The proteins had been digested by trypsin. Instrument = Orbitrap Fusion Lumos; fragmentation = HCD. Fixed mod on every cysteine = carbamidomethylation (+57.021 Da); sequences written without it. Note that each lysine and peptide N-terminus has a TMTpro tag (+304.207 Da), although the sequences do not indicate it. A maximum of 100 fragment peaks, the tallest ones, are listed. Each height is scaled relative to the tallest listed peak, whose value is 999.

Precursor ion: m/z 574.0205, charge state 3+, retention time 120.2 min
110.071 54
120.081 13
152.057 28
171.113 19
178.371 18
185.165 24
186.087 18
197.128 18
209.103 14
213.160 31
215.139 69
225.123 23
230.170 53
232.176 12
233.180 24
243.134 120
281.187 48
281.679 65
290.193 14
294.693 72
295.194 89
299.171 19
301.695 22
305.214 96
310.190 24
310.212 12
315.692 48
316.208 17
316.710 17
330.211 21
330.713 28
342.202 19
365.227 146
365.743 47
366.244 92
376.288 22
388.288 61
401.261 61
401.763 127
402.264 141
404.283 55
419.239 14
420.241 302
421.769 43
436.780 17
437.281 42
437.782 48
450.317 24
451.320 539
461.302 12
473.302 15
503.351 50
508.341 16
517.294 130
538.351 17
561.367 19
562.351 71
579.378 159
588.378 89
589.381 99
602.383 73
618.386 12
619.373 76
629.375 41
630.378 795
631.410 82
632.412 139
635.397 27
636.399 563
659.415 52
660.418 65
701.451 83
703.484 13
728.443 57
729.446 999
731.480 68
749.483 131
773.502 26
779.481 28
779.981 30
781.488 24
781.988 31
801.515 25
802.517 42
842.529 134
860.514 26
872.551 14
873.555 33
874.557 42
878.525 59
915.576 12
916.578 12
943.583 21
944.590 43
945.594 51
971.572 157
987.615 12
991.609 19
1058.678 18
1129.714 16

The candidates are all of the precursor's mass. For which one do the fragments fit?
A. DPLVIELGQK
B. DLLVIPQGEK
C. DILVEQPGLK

A: DPLVIELGQK.

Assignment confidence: 99%
Peak identities: b4 729.45; b3 630.38; y3 636.40; y1 451.32; b1 420.24; y2 579.38; b6 971.57; b5 842.53; y4 749.48; b2 517.29; internal IE 243.13; cleaved tag 305.21; a4 701.45; y3-NH3 619.37; y8++ 602.38; y2-NH3 562.35; internal IE-CO 215.14; y2-NH3++ 281.68; y5 878.53; internal LV 213.16; y5-H2O 860.51; internal LV-CO 185.17; y3-NH3++ 310.19; internal IE-H2O 225.12; a6 943.58; internal LG 171.11; y2-H2O 561.37; internal LGQ 299.17; internal VIE 342.20; y6 991.61; internal GQ 186.09; y2++ 290.19; y3-H2O 618.39; internal PLV 310.21